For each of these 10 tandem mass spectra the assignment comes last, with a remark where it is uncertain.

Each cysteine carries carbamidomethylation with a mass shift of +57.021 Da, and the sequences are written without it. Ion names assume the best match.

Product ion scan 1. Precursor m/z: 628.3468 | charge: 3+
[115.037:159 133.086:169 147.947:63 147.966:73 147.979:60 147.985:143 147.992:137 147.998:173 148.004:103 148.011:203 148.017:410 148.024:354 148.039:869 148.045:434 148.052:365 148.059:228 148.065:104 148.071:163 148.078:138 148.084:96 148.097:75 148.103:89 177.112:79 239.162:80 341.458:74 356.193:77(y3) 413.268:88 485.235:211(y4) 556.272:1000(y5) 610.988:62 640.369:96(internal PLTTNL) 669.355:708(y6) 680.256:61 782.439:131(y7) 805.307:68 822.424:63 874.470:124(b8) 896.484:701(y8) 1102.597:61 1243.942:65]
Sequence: FSPLTTNLINLLAENGR[Label:13C(6)15N(4)]
Posterior probability: 90%
Mods: a heavy SILAC label on R17
Formula: C77[13C]6H137N19[15N]4O26
Error: -0.1 ppm
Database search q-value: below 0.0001
Protein's organism: Homo sapiens

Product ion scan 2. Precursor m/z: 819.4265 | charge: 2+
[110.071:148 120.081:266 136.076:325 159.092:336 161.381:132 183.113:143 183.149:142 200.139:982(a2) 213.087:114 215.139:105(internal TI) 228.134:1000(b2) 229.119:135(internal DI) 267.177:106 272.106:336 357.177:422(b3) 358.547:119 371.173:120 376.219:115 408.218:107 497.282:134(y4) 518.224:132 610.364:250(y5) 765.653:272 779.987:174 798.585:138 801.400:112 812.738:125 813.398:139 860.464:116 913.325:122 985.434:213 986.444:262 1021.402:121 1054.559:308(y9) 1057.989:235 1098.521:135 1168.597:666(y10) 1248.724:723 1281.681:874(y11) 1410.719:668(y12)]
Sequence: NLELNDDTILNDIK[Label:13C(6)15N(2)]
Posterior probability: 90%
Mods: a heavy SILAC label on K14
Formula: C63[13C]6H116N16[15N]2O27
Error: -0.9 ppm
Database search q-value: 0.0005
Protein's organism: Homo sapiens

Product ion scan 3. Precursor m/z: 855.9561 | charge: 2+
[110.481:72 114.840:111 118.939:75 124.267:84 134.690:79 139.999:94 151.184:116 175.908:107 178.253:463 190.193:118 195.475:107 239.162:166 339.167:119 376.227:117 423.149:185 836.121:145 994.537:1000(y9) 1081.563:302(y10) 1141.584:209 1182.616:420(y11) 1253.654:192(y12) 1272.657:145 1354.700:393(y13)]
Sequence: AATITATSPGALWGLDR[Label:13C(6)15N(4)]
Posterior probability: 90%
Mods: a heavy SILAC label on R17
Formula: C69[13C]6H121N17[15N]4O24
Error: +0.0 ppm
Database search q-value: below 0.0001
Protein's organism: Homo sapiens

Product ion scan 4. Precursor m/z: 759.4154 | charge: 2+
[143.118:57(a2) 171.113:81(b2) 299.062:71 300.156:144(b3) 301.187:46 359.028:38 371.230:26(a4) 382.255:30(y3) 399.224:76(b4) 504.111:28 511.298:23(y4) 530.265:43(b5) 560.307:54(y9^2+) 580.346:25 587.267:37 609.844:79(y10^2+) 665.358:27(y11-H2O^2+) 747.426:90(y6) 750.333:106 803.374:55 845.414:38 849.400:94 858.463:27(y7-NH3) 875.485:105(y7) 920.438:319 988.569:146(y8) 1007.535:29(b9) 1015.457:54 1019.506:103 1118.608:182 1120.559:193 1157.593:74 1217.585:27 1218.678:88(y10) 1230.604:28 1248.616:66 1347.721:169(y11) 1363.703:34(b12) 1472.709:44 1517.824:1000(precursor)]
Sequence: AVEVMIQHVENLK[Label:13C(6)15N(2)]
Posterior probability: 99%
Mods: a heavy SILAC label on K13
Formula: C60[13C]6H112N16[15N]2O20S
Error: -0.0 ppm
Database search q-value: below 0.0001
Protein's organism: Homo sapiens

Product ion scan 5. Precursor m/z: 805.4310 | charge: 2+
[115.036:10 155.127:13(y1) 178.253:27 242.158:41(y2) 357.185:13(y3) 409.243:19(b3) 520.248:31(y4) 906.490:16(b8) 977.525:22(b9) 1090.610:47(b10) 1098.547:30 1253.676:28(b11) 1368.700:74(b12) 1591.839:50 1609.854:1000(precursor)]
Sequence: R[Label:13C(6)15N(4)]LEPVVSDAIYDSK[Label:13C(6)15N(2)]
Posterior probability: 99%
Mods: a heavy SILAC label on R1 and a heavy SILAC label on K14
Formula: C58[13C]12H114N12[15N]6O24
Error: -0.2 ppm
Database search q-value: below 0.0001
Protein's organism: Homo sapiens

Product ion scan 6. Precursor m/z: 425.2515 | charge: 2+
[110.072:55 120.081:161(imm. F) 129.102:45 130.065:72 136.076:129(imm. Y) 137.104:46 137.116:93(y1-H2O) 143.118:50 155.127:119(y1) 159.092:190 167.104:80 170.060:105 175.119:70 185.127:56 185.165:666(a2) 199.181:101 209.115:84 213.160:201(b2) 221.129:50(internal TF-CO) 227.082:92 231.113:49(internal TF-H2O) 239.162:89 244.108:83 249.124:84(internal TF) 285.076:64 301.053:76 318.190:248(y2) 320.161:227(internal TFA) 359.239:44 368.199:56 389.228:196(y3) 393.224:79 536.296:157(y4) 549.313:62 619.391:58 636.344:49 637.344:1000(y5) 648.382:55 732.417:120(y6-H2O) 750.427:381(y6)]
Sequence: VLTFAYK[Label:13C(6)15N(2)]
Posterior probability: 99%
Mods: a heavy SILAC label on K7
Formula: C36[13C]6H64N6[15N]2O10
Error: -0.3 ppm
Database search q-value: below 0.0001
Protein's organism: Homo sapiens

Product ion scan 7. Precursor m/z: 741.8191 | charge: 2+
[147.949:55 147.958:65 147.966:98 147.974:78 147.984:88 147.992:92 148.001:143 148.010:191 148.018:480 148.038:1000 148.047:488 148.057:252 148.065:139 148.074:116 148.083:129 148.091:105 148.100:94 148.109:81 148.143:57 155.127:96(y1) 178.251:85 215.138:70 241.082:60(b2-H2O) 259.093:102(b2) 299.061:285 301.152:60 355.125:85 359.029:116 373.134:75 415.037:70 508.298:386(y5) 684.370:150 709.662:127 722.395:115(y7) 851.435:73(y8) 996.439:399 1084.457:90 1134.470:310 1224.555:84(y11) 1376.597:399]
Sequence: EEDEEEDVPGQAK[Label:13C(6)15N(2)]
Posterior probability: 80%

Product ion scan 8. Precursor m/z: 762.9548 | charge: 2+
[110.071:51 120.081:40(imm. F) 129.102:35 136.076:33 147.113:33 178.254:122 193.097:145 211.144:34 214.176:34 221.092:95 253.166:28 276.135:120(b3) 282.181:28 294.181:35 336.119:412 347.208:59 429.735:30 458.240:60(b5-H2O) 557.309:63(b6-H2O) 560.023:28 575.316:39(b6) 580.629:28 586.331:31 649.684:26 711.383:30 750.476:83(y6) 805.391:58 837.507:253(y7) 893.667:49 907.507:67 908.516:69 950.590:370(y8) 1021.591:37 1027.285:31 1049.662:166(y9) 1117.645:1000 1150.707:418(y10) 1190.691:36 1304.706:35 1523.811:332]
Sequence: FGAVTVISPLELIR[Label:13C(6)15N(4)]
Posterior probability: 90%
Mods: a heavy SILAC label on R14
Formula: C65[13C]6H119N13[15N]4O19
Error: -0.0 ppm
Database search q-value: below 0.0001
Protein's organism: Homo sapiens

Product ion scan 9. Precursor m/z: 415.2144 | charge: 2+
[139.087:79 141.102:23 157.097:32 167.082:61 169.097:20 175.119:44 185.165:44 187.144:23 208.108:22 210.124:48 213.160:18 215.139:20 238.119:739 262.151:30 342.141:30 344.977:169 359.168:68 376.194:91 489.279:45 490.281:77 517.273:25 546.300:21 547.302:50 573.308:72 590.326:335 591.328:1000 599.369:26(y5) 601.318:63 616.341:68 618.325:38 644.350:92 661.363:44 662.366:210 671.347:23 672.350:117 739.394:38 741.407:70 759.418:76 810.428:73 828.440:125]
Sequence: DDAM[Oxidation]LLK[Label:13C(6)15N(2)]
Posterior probability: 25%

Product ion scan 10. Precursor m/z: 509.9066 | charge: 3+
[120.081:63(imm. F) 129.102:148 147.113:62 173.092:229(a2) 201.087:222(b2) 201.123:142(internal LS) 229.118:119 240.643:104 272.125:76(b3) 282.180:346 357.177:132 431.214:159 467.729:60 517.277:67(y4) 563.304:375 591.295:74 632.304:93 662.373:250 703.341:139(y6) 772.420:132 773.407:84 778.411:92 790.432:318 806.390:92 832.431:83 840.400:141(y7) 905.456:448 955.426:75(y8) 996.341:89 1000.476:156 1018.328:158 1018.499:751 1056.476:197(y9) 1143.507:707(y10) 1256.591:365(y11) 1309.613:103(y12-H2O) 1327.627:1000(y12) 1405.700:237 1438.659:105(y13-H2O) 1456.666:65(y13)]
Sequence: AEALSTDHGEGFQR[Label:13C(6)15N(4)]
Posterior probability: 99%
Mods: a heavy SILAC label on R14
Formula: C57[13C]6H96N16[15N]4O24
Error: -0.6 ppm
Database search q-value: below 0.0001
Protein's organism: Homo sapiens

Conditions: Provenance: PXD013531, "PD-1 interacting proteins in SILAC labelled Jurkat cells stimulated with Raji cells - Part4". Organism: Homo sapiens. Protease used: trypsin. Spectra were acquired on Orbitrap Fusion Lumos. Where isotope peaks gave a fragment's charge, it was converted to its singly charged m/z.